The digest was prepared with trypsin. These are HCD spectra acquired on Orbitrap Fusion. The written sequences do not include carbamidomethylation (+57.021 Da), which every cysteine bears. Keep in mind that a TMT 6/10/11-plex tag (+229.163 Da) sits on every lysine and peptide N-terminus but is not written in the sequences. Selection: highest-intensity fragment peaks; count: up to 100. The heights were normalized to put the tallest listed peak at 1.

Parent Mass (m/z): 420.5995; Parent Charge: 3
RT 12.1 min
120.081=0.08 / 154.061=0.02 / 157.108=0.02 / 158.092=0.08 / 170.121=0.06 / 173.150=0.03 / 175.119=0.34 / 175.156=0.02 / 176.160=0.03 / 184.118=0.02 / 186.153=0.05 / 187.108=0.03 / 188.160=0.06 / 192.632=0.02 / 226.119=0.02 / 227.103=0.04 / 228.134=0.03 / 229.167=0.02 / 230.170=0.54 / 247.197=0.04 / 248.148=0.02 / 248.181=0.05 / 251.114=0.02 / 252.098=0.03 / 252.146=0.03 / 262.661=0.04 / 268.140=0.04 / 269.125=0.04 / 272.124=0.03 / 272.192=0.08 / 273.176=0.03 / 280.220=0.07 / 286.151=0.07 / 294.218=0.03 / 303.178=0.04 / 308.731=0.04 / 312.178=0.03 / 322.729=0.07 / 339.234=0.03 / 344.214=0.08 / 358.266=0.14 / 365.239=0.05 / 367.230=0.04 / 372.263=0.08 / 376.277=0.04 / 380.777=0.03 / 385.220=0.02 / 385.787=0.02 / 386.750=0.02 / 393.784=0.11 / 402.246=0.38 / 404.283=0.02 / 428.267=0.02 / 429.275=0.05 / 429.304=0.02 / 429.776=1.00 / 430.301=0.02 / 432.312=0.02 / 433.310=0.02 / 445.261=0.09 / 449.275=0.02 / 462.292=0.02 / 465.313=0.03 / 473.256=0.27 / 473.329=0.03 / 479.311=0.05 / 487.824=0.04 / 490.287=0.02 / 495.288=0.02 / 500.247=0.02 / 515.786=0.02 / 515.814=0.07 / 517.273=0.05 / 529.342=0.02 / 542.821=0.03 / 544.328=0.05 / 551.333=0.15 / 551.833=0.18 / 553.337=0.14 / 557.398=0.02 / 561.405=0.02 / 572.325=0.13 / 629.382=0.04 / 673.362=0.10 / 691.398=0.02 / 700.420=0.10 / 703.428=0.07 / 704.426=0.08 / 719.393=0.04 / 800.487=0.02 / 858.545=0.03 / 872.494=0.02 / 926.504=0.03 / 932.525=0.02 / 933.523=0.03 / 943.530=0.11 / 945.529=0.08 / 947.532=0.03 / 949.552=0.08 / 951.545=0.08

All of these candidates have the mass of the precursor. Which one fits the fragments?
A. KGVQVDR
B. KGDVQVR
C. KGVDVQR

KGVDVQR, candidate C. Matching b and y ions: 6 for A, 7 for B and 11 for C.

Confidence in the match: 0.99
Interpreted peaks: y1 (175.119); y2 (303.178); y3 (402.246); y4 (517.273); y6 (673.362); b1²⁺ (294.218); b2²⁺ (322.729); b3²⁺ (372.263); b4 (858.545); b4²⁺ (429.776); b5²⁺ (479.311); y1-H2O (157.108); y1-NH3 (158.092); y2-NH3 (286.151); y3-NH3 (385.220); y4-NH3 (500.247); internal GVD (272.124); intact tag (230.170)